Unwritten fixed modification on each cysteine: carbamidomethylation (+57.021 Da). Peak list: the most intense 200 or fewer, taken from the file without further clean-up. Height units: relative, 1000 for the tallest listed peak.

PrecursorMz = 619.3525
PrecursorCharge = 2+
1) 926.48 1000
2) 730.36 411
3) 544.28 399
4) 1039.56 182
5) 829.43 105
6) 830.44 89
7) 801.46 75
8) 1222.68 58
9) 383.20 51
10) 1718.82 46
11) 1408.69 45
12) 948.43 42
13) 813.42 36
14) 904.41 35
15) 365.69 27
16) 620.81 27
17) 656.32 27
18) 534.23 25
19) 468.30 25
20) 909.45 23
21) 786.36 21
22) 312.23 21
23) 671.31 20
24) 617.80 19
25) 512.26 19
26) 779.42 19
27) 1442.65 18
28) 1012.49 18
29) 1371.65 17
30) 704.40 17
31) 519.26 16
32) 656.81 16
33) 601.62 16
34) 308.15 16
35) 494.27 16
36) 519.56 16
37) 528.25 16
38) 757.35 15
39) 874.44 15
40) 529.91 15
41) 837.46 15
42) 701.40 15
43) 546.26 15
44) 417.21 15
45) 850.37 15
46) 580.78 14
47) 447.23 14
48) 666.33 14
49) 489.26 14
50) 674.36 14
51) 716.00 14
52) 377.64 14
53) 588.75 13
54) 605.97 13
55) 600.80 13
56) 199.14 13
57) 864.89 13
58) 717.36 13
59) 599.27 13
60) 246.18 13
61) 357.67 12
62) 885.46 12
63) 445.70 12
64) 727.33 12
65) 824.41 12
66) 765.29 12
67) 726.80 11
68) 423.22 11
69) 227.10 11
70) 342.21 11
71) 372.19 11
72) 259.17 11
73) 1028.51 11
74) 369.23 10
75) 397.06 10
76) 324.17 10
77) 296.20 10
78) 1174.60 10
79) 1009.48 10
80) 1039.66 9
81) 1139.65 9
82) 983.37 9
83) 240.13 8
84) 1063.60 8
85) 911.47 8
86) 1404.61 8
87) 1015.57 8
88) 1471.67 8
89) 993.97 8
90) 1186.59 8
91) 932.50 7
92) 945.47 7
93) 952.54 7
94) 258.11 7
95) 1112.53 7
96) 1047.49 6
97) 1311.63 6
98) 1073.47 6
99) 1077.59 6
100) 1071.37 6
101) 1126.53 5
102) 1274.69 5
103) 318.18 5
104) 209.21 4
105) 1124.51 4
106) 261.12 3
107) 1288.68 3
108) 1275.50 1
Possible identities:
* VVLPVWPSQGR (almost certain)
Elemental formula: C58H92N16O14
Precursor error: -6.0 ppm
Share of listed intensity explained: 59%
Neutral mass: 1236.690 Da
Stretches of unproven order: S8-G10
Assigned peaks:
* 199.14 = b2
* 312.23 = b3
* 365.69 = y6++
* 447.23 = y4
* 544.28 = y5
* 730.36 = y6
* 829.43 = y7
* 909.45 = y8-NH3
* 926.48 = y8
* 1039.56 = y9
* 1063.60 = b10

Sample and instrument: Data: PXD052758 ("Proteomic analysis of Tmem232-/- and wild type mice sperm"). The sample analysed here came from Mus musculus. Conditions of this sample: material: sperm from caudal epididymis; time: 8 weeks old; multiplexed genotypes: Tmem232 knockout and wild type. Digestion protease: trypsin. MS instrument: timsTOF Pro. The peak lists were processed by MaxQuant, which moves fragments of known charge to their 1+ m/z.